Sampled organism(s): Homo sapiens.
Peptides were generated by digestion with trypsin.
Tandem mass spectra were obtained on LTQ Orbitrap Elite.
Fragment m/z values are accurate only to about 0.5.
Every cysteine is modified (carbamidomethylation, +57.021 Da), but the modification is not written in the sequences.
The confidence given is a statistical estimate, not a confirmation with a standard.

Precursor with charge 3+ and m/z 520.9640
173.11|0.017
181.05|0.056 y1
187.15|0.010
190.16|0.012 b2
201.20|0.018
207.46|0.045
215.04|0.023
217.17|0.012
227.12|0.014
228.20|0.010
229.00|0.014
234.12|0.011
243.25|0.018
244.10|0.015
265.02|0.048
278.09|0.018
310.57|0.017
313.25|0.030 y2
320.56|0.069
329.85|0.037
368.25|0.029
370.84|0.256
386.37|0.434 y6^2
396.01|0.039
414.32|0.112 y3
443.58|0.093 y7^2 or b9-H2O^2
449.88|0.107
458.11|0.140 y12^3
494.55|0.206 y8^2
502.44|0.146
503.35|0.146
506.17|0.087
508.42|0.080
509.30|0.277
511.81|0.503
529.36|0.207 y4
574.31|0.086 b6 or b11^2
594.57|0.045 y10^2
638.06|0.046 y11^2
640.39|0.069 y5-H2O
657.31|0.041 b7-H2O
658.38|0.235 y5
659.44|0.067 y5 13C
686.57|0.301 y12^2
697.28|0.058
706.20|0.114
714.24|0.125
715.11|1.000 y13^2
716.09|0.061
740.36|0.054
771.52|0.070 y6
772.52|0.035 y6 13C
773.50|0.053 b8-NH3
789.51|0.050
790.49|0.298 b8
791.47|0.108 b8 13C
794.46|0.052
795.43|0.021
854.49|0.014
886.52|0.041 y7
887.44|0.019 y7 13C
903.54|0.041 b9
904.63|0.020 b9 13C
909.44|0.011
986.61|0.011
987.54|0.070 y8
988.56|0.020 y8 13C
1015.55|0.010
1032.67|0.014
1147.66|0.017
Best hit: K[+4.0251]GPSTVTDLEDTK[+4.0251]R[+6.0201], probability 99%
PTMs: a SILAC label on K1, a SILAC label on K13 and a heavy SILAC label on R14; Bonds covered: 12 of 13; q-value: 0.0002; Protein's organism: Homo sapiens; Precursor neutral mass: 1559.870 Da